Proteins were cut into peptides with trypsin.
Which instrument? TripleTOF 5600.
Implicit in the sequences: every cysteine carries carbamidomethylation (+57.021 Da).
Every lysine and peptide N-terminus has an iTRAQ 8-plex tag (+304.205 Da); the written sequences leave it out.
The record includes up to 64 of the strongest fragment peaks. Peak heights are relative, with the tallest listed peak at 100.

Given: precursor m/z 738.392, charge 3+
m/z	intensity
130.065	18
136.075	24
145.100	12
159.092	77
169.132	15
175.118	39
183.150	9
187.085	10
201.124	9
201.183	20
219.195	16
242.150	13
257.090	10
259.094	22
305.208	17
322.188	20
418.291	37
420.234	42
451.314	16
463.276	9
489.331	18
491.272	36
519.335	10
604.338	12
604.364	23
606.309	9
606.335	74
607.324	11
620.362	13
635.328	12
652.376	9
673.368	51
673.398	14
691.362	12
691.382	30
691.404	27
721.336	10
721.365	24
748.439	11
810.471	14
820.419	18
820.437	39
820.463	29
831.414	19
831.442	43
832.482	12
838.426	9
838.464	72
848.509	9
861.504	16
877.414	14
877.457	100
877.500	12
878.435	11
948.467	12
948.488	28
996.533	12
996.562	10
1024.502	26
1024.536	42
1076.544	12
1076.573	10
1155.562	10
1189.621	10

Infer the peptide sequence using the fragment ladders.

Precursor neutral mass is 2212.154 Da (m/z 738.392, charge state 3+).

y ions, from the C-terminus, starting at water plus a proton (19.018):
y1 175.118: +156.100 = R
y(n) 606.335: +431.217 = a gap (residues unknown)
y(n) 721.365: +115.030 = D
y(n) 820.437: +99.072 = V
y(n) 877.457: +57.020 = G
y(n) 948.488: +71.031 = A
y(n) 1076.544: +128.056 = Q
y(n) 1189.621: +113.077 = L/I
Interval from the last y ion to the full peptide (MH+): 1023.54 = a gap (residues unknown)

Start at 1.007 (a proton) and follow the b series from the N-terminus:
b1 420.234: +419.227 = D with the terminal +304.21
b2 491.272: +71.038 = A
b3 604.364: +113.092 = L/I
b4 691.404: +87.040 = S
b5 838.464: +147.060 = F
b6 1024.536: +186.072 = W

Putting the steps together: DALSFWLQAGVD<431.217>R. This is not a full sequence. L stands for leucine or isoleucine, which have the same mass.

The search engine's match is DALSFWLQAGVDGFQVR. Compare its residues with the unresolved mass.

431.217 Da is GFQV, whose residues add up to 431.217.
Its calculated mass is 2212.158 Da, and the precursor gives 2212.154.

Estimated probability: 99%
Annotated peaks: 159.092 (W immonium), 175.118 (y1), 201.124 (internal-LS), 242.150 (internal-LQ), 420.234 (b1), 463.276 (a2), 491.272 (b2), 604.364 (b3), 606.335 (y5), 691.404 (b4), 721.365 (y6), 820.437 (y7), 820.463 (b5-18), 838.464 (b5), 877.457 (y8), 948.488 (y9), 1024.536 (b6), 1076.544 (y10), 1189.621 (y11)